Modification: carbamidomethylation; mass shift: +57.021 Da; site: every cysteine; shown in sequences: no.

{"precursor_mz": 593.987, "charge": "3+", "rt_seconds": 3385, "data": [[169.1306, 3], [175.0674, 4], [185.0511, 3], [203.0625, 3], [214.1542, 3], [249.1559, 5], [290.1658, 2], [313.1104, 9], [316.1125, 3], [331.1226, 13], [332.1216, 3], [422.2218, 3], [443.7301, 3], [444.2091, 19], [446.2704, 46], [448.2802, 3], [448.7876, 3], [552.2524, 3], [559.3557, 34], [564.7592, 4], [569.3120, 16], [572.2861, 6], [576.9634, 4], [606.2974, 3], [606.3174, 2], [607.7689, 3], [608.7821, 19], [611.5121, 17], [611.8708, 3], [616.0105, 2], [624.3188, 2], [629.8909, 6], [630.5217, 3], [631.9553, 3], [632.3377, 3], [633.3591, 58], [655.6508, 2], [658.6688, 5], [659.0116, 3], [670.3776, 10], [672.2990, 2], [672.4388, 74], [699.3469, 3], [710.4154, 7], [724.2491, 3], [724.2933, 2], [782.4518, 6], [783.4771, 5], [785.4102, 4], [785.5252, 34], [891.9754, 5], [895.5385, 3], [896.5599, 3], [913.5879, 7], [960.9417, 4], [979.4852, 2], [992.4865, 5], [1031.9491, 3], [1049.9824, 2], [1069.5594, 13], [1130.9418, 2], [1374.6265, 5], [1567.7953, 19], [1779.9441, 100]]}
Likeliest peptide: IVDEADELIAHNTIVK - tentative
Peak identities:
1779.9441	parent
1567.7953	y14
1069.5594	b10
782.4518	y7
448.2802	y8^2+
895.5385	y8

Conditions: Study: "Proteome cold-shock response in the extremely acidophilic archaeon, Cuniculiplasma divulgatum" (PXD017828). In terms of species, the sample is from Cuniculiplasma divulgatum. Sample conditions: strain: S5 (JCM 30642T); material: cells; medium: modified DSMZ medium 88. Proteins were digested with trypsin.